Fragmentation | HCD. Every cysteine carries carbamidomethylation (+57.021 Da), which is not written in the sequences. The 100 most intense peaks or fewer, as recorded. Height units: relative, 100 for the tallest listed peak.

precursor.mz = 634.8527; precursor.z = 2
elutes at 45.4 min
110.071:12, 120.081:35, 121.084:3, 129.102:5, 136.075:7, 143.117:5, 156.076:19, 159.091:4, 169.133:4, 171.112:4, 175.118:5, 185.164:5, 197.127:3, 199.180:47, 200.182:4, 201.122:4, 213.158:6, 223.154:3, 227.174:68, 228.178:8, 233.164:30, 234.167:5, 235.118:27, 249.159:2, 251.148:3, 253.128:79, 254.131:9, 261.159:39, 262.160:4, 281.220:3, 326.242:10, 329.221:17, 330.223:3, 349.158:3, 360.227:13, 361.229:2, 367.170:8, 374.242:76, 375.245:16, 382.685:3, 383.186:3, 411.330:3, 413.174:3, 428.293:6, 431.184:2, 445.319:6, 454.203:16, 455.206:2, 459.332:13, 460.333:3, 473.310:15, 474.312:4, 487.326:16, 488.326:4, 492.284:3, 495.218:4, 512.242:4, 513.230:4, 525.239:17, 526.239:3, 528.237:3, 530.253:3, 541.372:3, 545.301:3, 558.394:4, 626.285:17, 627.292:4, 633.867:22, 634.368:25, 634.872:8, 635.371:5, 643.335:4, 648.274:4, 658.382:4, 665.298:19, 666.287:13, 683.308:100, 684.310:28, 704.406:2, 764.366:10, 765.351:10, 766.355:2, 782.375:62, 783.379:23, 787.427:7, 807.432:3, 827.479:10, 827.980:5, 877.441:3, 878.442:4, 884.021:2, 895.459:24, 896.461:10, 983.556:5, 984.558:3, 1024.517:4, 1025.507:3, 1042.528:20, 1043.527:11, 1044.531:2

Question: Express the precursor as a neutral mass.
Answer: Taking the proton mass 1.00728 off the m/z and then multiplying by 2 gives 1267.691 Da.

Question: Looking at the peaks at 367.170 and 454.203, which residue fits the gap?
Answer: A gap of 87.033 fits serine (S), residue mass 87.032.

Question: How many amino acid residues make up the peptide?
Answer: Residue count: 12.

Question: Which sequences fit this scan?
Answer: LLFLVGTASNPH
Match confidence: firm, 99%

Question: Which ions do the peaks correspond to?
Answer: 110.071: imm. H, 120.081: imm. F, 121.084: imm. F M+1, 156.076: y1, 185.164: int(LV-28), 199.180: a2, 200.182: a2 M+1, 213.158: int(LV), 227.174: b2, 228.178: b2 M+1, 233.164: int(LF-28), 234.167: int(LF-28) M+1, 235.118: y2-18, 253.128: y2, 254.131: y2 M+1, 261.159: int(LF), 262.160: int(LF) M+1, 349.158: y3-18, 360.227: int(FLV), 361.229: int(FLV) M+1, 367.170: y3, 374.242: b3, 375.245: b3 M+1, 382.685: y8-18^2, 383.186: y8-18^2 M+1, 454.203: y4, 455.206: y4 M+1, 459.332: a4, 460.333: a4 M+1, 473.310: int(LFLV), 474.312: int(LFLV) M+1, 487.326: b4, 488.326: b4 M+1, 525.239: y5, 526.239: y5 M+1, 626.285: y6, 627.292: y6 M+1, 665.298: y7-18, 666.287: y7-17, 683.308: y7, 684.310: y7 M+1, 764.366: y8-18, 765.351: y8-17, 766.355: y8-17 M+1, 782.375: y8, 783.379: y8 M+1, 877.441: y9-18, 878.442: y9-18 M+1, 895.459: y9, 896.461: y9 M+1, 1024.517: y10-18, 1025.507: y10-17, 1042.528: y10, 1043.527: y10 M+1, 1044.531: y10 M+2

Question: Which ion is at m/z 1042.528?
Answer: m/z 1042.528 is due to y10, that is, the last 10 residues (FLVGTASNPH), charge 1+.

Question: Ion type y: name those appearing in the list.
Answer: y1, y2, y3, y4, y5, y6, y7, y8, y9 and y10.